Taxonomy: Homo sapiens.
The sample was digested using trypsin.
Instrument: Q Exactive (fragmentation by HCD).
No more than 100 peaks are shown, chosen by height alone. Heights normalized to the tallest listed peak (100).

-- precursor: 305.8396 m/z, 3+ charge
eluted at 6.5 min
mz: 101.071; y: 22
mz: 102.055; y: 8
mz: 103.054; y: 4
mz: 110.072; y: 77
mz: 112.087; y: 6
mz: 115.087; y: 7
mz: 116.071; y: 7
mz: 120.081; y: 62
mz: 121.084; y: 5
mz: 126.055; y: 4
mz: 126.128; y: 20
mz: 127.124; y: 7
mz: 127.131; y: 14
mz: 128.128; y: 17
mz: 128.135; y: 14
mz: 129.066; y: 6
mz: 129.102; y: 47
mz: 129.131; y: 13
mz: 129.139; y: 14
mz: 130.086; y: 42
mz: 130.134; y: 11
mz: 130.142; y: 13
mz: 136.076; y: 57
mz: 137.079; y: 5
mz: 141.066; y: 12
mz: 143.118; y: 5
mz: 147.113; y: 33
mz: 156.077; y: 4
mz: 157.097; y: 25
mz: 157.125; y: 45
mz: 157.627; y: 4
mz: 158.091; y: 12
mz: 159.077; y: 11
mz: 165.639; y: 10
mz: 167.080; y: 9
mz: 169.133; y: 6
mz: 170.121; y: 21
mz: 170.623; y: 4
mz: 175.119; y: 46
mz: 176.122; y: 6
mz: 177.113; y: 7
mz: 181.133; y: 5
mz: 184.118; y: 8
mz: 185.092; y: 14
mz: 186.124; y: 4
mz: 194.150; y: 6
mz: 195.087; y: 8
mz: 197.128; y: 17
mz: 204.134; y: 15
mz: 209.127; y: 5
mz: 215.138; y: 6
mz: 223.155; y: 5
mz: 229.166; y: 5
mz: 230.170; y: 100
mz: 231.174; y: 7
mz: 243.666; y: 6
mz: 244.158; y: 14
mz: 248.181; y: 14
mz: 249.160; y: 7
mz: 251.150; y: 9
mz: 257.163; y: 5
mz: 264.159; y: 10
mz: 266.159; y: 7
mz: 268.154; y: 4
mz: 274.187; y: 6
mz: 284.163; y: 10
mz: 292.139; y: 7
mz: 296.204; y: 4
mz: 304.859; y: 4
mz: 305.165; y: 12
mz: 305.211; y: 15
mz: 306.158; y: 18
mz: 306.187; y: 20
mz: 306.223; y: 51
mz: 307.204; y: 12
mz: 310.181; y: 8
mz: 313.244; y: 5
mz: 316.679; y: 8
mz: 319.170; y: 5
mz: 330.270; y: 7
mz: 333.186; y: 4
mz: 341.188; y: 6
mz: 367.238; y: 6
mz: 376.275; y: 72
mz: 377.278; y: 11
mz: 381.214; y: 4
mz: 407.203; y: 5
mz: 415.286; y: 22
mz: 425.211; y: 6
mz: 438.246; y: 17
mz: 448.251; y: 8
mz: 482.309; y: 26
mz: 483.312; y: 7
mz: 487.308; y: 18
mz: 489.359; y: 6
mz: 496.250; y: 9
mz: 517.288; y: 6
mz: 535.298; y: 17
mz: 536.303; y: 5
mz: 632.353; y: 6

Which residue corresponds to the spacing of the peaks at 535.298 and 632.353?
The observed gap, 97.055, agrees with the residue mass of proline (P), 97.053.

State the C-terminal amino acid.
Residue: lysine (K).

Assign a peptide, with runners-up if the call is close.
VPSPPPGHK
Confidence: 98%
Competing matches: none

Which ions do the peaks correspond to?
ion	m/z
immonium H	110.072
y1-H2O	129.102
y1-NH3	130.086
y1	147.113
y4	438.246
y5	535.298
b2	197.128
b3	284.163
y6++	316.679
y2-H2O	266.159
a2	169.133
y6	632.353
y5 isotope	536.303
y5++	268.154
b4	381.214

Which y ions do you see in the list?
y1, y4, y5 and y6.

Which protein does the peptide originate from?
DNA topoisomerase 1 (TOP1, P11387), residues 392 to 400.